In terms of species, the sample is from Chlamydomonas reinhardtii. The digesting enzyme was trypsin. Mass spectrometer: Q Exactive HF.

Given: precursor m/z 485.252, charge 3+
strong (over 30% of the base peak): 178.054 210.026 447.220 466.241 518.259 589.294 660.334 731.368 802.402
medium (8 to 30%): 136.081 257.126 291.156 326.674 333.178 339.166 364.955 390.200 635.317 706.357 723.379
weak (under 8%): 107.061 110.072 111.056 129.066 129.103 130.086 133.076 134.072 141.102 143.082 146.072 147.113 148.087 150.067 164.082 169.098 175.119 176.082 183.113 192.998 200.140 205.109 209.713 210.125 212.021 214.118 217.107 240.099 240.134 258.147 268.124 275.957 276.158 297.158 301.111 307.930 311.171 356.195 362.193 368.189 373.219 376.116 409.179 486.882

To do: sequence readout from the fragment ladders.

The neutral mass is 1452.734 Da for the 3+ precursor at m/z 485.252.

The y series goes from the C-terminus, and its starting value is water plus a proton (19.018):
y1 147.113: +128.095 = K
y2 276.158: +129.045 = E
y3 333.178: +57.020 = G
y4 390.200: +57.022 = G
y5 447.220: +57.020 = G
y6 518.259: +71.039 = A
y7 589.294: +71.035 = A
y8 660.334: +71.040 = A
y9 731.368: +71.034 = A
y10 802.402: +71.034 = A
Taking the last y ion from MH+ leaves 651.34 = an unresolved gap

b ions in order from the N-terminus, measured from a proton (1.007):
b(n) 356.195: +355.188 = an unresolved gap
b(n) 723.379: +367.184 = an unresolved gap

Between the cleavages of b 356.195 and y 802.402, by the precursor mass: 296.15 = an unresolved gap

Together the steps give (355.188 Da)(296.15 Da)AAAAAGGGEK, with each open stretch written as its mass.

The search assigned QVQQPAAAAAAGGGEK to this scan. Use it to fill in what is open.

- QVQ: calculated 355.186, observed 355.188
- QPA: calculated 296.148, observed 296.15
The whole peptide comes to 1452.732 Da, against 1452.734 measured.

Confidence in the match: confident, 99%
Interpreted peaks: 129.07 int(AG); 129.10 y1-H2O; 130.09 y1-NH3; 141.10 int(PA-CO); 143.08 int(AA); 147.11 y1; 169.10 int(PA); 200.14 a2; 210.13 b2-H2O; 214.12 int(AAA); 240.13 int(PAA); 257.13 int(QQ); 258.15 y2-H2O; 276.16 y2; 297.16 int(QPA); 311.17 int(PAAA); 333.18 y3; 339.17 b3-NH3; 356.20 b3; 390.20 y4; 447.22 y5; 466.24 b4-H2O; 518.26 y6; 589.29 y7; 635.32 b6-NH3; 660.33 y8; 706.36 b7-NH3; 723.38 b7; 731.37 y9; 802.40 y10